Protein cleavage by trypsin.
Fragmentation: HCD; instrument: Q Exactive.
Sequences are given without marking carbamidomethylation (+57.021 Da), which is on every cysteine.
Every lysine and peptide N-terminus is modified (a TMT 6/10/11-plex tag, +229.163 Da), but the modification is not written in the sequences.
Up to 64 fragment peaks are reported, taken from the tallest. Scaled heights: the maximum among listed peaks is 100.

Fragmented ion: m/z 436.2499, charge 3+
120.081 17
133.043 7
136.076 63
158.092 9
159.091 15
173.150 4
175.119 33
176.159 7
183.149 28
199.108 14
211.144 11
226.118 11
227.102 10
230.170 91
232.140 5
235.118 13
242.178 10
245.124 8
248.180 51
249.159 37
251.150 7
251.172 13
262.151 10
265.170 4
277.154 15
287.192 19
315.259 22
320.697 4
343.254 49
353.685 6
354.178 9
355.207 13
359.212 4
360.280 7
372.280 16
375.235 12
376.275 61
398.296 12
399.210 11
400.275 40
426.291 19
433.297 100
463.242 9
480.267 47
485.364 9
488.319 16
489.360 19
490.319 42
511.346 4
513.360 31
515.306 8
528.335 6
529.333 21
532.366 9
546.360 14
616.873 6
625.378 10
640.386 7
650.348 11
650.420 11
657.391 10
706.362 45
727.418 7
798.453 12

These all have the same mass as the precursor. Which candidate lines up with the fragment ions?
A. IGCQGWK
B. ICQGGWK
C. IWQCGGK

Choose C, IWQCGGK. b and y ions with a match: 3 for A, 2 for B and 7 for C.

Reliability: near certain
Marked peaks:
  133.04 Imm-C(cam)
  159.09 Imm-W
  230.17 intact tag
  315.26 a1
  343.25 b1
  376.28 y1
  433.30 y2
  490.32 y3
  529.33 b2
  650.35 y4
  657.39 b3